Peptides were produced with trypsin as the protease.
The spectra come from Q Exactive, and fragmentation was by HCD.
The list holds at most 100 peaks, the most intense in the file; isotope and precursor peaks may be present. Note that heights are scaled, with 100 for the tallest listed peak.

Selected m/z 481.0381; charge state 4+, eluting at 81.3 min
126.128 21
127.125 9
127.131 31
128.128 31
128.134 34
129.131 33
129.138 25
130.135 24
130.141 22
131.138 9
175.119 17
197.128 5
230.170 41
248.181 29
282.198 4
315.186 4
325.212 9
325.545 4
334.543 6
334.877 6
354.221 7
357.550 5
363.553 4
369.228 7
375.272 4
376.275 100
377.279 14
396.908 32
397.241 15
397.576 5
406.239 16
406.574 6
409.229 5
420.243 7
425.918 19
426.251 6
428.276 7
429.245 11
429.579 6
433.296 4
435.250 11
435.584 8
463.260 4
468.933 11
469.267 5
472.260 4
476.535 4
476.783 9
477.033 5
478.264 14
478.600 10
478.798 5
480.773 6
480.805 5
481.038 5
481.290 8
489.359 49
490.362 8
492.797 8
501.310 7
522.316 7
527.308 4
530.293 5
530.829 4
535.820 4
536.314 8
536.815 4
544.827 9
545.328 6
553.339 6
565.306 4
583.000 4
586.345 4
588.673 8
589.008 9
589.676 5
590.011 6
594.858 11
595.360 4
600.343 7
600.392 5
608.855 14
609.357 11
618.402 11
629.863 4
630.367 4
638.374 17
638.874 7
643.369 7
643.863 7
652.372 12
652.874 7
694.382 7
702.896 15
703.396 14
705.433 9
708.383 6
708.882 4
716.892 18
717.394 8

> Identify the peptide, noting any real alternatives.
(+229.16)-K(+229.16)REESQSEIK(+229.16)
How sure: 99%

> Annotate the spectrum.
* 126.128 = reporter ion
* 127.125 = reporter ion
* 127.131 = reporter ion
* 128.128 = reporter ion
* 128.134 = reporter ion
* 129.131 = reporter ion
* 129.138 = reporter ion
* 130.135 = reporter ion
* 130.141 = reporter ion
* 131.138 = reporter ion
* 230.170 = whole tag
* 334.543 = b4+++
* 334.877 = b4+++ isotope
* 363.553 = b5+++
* 376.275 = y1
* 377.279 = y1 isotope
* 406.239 = b6+++
* 406.574 = b6+++ isotope
* 428.276 = b3-NH3++
* 435.250 = b7+++
* 435.584 = b7+++ isotope
* 476.535 = parent-H2O++++
* 476.783 = parent-NH3++++
* 477.033 = parent-NH3++++ isotope
* 478.264 = b8+++
* 478.600 = b8+++ isotope
* 481.038 = parent++++
* 481.290 = parent++++ isotope
* 489.359 = y2
* 490.362 = y2 isotope
* 492.797 = b4-NH3++
* 501.310 = b4++
* 535.820 = b5-H2O++
* 536.314 = b5-NH3++
* 536.815 = b5-NH3++ isotope
* 544.827 = b5++
* 545.328 = b5++ isotope
* 600.343 = b6-NH3++
* 600.392 = y3-H2O
* 608.855 = b6++
* 609.357 = b6++ isotope
* 618.402 = y3
* 643.369 = b7-H2O++
* 652.372 = b7++
* 652.874 = b7++ isotope
* 705.433 = y4
* 708.383 = b8-NH3++
* 708.882 = b8-NH3++ isotope
* 716.892 = b8++
* 717.394 = b8++ isotope

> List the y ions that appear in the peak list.
y1, y2, y3 and y4.

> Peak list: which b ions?
b4, b5, b6, b7 and b8.

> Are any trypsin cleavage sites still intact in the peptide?
2 in total, after K1 and R2.

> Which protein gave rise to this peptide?
Liprin-alpha-1 (PPFIA1, Q13136), residues 1037 to 1046.